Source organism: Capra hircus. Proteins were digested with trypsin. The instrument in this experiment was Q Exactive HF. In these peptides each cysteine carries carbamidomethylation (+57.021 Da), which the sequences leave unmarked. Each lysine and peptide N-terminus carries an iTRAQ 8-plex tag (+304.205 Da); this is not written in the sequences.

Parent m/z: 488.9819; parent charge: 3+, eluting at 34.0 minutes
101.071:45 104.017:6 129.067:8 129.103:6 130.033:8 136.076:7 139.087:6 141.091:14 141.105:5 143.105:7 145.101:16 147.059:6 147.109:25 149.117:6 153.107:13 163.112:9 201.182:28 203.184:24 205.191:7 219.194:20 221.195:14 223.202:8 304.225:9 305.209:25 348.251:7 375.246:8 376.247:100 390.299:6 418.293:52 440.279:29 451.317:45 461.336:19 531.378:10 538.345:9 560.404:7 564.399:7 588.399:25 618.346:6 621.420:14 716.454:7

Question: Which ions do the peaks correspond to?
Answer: y1 at 451.317 | y2 at 564.399 | y3 at 621.420 | y4++ at 375.246 | b1 at 376.247 | b3 at 588.399 | b4 at 716.454 | a1 at 348.251 | a2 at 461.336 | a3 at 560.404 | imm(Q) at 101.071 | cleaved tag at 305.209

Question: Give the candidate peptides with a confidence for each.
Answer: ALVQQGLK, 0.99

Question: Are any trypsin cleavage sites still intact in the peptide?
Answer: No missed sites.

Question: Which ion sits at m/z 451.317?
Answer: Peak m/z 451.317 -> y1: the last residue (K), charge 1+.